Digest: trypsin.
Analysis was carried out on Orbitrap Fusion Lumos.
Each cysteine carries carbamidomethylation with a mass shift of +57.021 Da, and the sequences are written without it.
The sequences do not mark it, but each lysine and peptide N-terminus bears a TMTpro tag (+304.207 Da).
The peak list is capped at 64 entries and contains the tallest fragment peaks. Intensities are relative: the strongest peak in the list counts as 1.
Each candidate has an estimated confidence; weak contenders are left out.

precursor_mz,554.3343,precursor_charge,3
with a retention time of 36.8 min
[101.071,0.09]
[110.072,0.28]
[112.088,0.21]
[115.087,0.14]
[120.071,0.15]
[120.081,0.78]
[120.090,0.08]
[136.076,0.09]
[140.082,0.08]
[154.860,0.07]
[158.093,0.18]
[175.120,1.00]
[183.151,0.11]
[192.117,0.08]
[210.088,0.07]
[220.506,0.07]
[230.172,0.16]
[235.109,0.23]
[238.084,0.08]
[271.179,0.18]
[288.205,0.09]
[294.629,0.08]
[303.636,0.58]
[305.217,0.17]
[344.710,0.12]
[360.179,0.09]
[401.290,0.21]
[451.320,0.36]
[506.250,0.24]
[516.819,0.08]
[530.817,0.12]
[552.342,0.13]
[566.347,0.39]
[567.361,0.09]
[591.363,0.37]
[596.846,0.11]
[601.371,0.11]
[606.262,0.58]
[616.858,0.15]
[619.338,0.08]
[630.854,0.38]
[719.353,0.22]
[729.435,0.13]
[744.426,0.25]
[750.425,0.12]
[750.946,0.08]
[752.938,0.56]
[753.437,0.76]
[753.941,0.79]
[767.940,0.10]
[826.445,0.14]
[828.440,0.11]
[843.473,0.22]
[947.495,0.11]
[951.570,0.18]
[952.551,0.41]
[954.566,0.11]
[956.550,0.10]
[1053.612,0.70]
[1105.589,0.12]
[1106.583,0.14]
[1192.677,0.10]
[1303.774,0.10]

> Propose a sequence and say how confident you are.
- FRPLNQAEILR 99%

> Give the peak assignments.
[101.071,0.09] immonium Q
[110.072,0.28] ?
[112.088,0.21] immonium R-NH3
[115.087,0.14] ?
[120.071,0.15] ?
[120.081,0.78] immonium F
[120.090,0.08] ?
[136.076,0.09] ?
[140.082,0.08] ?
[154.860,0.07] ?
[158.093,0.18] y1-NH3
[175.120,1.00] y1
[183.151,0.11] ?
[192.117,0.08] ?
[210.088,0.07] ?
[220.506,0.07] ?
[230.172,0.16] ?
[235.109,0.23] ?
[238.084,0.08] ?
[271.179,0.18] y2-NH3
[288.205,0.09] y2
[294.629,0.08] ?
[303.636,0.58] ?
[305.217,0.17] whole tag
[344.710,0.12] b3-NH3++
[360.179,0.09] ?
[401.290,0.21] y3
[451.320,0.36] ?
[506.250,0.24] ?
[516.819,0.08] ?
[530.817,0.12] b6++
[552.342,0.13] ?
[566.347,0.39] ?
[567.361,0.09] ?
[591.363,0.37] b2-NH3
[596.846,0.11] y10-NH3++
[601.371,0.11] y5
[606.262,0.58] ?
[616.858,0.15] ?
[619.338,0.08] ?
[630.854,0.38] b8++
[719.353,0.22] ?
[729.435,0.13] y6
[744.426,0.25] ?
[750.425,0.12] ?
[750.946,0.08] ?
[752.938,0.56] ?
[753.437,0.76] ?
[753.941,0.79] ?
[767.940,0.10] ?
[826.445,0.14] y7-NH3
[828.440,0.11] ?
[843.473,0.22] y7
[947.495,0.11] ?
[951.570,0.18] ?
[952.551,0.41] ?
[954.566,0.11] ?
[956.550,0.10] y8
[1053.612,0.70] y9
[1105.589,0.12] ?
[1106.583,0.14] ?
[1192.677,0.10] y10-NH3
[1303.774,0.10] ?